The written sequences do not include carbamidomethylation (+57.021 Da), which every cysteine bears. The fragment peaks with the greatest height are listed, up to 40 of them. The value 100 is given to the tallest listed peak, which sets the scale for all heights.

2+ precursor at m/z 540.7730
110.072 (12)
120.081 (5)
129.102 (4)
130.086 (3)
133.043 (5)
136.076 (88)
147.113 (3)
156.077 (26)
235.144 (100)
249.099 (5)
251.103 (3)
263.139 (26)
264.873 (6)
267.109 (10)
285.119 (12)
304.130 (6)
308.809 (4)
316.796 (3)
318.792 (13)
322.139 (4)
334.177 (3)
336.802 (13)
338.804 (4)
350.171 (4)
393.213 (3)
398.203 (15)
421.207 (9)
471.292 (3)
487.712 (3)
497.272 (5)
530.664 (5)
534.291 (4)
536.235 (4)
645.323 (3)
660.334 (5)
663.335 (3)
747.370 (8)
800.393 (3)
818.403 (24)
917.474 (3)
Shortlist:
- YVASYVLEH: 0.99
Modifications: none
Precursor error: +2.5 ppm
Matched intensity: 80%
Bonds covered: 8 of 8
Order not fixed by the main ion series: none
Ion assignments: 110.072 immonium H | 136.076 immonium Y | 156.077 y1 | 235.144 a2 | 251.103 int SY | 263.139 b2 | 267.109 y2-H2O | 285.119 y2 | 304.130 int ASY-H2O | 322.139 int ASY | 334.177 b3 | 350.171 int SYV | 393.213 a4 | 398.203 y3 | 421.207 b4 | 497.272 y4 | 660.334 y5 | 747.370 y6 | 800.393 y7-H2O | 818.403 y7 | 917.474 y8

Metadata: Sample origin: Homo sapiens. Spectra were acquired by HCD fragmentation.